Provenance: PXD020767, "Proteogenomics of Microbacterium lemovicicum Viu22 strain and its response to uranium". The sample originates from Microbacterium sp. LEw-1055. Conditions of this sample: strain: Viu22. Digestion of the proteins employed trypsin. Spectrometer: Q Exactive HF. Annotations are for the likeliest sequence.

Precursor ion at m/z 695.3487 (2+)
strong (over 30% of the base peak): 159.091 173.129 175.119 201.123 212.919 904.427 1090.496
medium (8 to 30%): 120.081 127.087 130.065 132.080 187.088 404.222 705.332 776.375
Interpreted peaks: {"175.119": "y(1) +R", "404.222": "y(3) +QT", "705.332": "y(5) +WD", "776.375": "y(6) +A", "904.427": "y(8) +GA", "1090.496": "y(9) +W", "201.123": "b(2) +SL", "173.129": "a(2)", "159.091": "W immonium"}
Candidate peptides:
  SLVWGAAWDQTR (confident, 99%)
PTMs: none | Monoisotopic mass: 1388.6837 Da | Precursor error: -0.6 ppm | Intensity explained: 82% | Cleavages seen: 7 of 11 | Observed mass: 1388.683 Da